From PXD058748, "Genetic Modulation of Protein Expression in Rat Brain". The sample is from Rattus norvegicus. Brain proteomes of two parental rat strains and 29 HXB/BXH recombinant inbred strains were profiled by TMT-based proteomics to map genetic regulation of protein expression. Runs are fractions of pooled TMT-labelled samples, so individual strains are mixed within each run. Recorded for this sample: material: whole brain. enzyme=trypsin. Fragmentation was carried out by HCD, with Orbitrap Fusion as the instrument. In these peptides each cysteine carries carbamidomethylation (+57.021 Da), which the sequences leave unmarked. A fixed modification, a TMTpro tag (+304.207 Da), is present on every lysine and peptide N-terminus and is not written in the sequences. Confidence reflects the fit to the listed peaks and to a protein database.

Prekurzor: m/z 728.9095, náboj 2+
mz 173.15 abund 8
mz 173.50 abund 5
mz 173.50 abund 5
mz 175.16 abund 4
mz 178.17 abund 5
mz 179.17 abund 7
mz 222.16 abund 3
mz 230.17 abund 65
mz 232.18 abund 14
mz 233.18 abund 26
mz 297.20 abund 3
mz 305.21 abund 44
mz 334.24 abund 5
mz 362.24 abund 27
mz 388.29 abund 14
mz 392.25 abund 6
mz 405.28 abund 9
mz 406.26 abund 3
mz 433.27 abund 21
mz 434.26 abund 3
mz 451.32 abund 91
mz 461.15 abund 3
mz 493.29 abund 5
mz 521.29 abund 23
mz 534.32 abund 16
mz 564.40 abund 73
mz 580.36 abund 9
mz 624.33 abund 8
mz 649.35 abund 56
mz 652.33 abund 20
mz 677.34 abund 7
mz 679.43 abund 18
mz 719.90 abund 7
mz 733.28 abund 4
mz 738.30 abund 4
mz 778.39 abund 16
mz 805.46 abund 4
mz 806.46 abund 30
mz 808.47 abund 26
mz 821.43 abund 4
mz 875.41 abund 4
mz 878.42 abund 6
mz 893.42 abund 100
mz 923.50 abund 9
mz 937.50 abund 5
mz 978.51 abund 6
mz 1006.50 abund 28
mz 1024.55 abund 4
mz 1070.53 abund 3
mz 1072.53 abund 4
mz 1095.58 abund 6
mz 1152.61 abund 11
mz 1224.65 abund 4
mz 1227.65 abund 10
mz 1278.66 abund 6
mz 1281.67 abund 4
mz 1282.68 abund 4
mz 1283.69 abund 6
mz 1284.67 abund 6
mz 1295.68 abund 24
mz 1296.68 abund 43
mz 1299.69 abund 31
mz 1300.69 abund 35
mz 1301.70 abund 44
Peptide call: GATDEDIK (confident, 99%)
Mods: only the fixed ones
Monoisotopic mass: 1455.8066 Da
Precursor mass error: -1.5 ppm
Intensity explained: 52%
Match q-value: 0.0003
Protein match: DnaJ (Hsp40) homolog, subfamily B, member 4 (Dnajb4, A0A9K3Y755)
Species: Rattus norvegicus
Fragment annotation:
451.32 y1
564.40 y2
679.43 y3
808.47 y4
923.50 y5
1024.55 y6
1095.58 y7
362.24 b1
433.27 b2
534.32 b3
649.35 b4
778.39 b5
893.42 b6
1006.50 b7
875.41 b6-H2O
334.24 a1
405.28 a2
978.51 a7
719.90 prec-H2O++
461.15 int TDED
305.21 whole tag
Likely interfering peptide: SEMPEEK, 2+, precursor 729.39. Ions: b2 521.29, y2 580.36, b3 652.33, y4 806.46, b5 878.42, y5 937.50